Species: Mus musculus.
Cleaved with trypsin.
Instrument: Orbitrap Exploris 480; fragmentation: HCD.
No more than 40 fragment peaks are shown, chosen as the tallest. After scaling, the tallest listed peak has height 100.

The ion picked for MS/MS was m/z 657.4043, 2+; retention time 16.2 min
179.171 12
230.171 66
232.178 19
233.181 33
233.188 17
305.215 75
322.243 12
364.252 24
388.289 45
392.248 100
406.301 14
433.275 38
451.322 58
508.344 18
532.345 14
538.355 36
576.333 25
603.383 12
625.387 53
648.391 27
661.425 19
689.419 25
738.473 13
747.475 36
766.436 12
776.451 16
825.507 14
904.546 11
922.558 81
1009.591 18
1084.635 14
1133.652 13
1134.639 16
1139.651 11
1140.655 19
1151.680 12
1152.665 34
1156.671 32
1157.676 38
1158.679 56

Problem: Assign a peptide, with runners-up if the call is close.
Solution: [TMTpro]-SPSLSSK[TMTpro]
Probability: 99%
Lower-ranked matches: n/a

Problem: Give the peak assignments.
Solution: 392.248 (b1), 922.558 (y6), 305.215 (cleaved tag), 451.322 (y1), 625.387 (y3), 538.355 (y2), 648.391 (parent-H2O 2+), 576.333 (b3), 689.419 (b4), 364.252 (a1), 661.425 (a4), 776.451 (b5), 825.507 (y5), 738.473 (y4), 904.546 (y6-H2O)